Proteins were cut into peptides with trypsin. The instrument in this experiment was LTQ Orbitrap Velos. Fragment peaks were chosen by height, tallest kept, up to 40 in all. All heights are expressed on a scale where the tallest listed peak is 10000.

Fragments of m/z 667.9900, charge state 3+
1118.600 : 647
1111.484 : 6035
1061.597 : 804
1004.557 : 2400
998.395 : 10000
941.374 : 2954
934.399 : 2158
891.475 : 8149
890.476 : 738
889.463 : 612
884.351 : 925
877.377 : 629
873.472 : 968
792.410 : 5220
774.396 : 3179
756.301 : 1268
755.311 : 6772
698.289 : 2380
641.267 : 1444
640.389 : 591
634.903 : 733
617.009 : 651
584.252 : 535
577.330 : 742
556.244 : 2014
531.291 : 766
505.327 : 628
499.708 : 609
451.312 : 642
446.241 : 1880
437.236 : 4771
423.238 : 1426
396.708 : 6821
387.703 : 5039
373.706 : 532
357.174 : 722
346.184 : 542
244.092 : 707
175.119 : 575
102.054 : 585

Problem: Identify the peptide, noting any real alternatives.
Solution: (+304.21)-SNANTVIGGEGGGFM(+15.99)DR (confidence 0.99)

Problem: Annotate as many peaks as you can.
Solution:
- 102.054: immonium E
- 175.119: y1
- 244.092: internal-GGE
- 357.174: internal-IGGE
- 499.708: y10++
- 556.244: y11++
- 577.330: b3
- 584.252: y4
- 641.267: y5
- 698.289: y6
- 755.311: y7
- 774.396: b5-H2O
- 792.410: b5
- 873.472: b6-H2O
- 877.377: y9-CH4SO
- 884.351: y8
- 891.475: b6
- 934.399: y10-CH4SO
- 941.374: y9
- 998.395: y10
- 1004.557: b7
- 1061.597: b8
- 1111.484: y11
- 1118.600: b9

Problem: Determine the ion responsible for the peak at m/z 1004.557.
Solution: That's b7 at m/z 1004.557, in other words the first 7 residues (SNANTVI), charge 1+.

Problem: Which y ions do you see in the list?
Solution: y1, y4, y5, y6, y7, y8, y9, y10 and y11.